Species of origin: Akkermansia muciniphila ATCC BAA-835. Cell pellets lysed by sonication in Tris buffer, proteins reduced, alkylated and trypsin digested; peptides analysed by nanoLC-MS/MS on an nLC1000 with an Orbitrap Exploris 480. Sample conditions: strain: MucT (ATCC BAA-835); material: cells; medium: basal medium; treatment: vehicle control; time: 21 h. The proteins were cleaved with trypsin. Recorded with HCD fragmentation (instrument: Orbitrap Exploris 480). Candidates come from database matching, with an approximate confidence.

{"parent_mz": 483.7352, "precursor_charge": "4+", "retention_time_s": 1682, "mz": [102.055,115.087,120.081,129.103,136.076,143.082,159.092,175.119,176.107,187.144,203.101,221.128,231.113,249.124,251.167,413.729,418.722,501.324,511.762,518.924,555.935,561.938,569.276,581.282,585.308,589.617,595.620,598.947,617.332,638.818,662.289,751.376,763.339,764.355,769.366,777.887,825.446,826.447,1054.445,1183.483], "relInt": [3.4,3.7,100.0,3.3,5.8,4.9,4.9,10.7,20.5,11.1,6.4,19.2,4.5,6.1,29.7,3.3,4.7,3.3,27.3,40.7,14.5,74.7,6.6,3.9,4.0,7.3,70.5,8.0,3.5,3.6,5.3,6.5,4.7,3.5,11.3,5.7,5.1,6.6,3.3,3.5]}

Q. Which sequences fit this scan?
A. FTEGGFRDWGYDVARR
Posterior probability: 99%
Next best: none in contention

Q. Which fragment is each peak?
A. {"102.055": "imm. E", "120.081": "imm. F", "136.076": "imm. Y", "159.092": "imm. W", "175.119": "y1", "221.128": "a2", "231.113": "b2-H2O", "249.124": "b2", "251.167": "y4^2+", "418.722": "y7^2+", "501.324": "y4", "511.762": "y8^2+", "518.924": "y13^3+", "561.938": "y14^3+", "569.276": "y9^2+", "595.620": "y15^3+", "638.818": "y10-NH3^2+", "769.366": "y13-NH3^2+", "777.887": "y13^2+"}

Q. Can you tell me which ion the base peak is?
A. The signal at m/z 120.081 corresponds to imm. F, namely the immonium ion of phenylalanine.

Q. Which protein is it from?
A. Isocitrate dehydrogenase [NADP] (Amuc_1880, B2UN83), residues 237 to 252.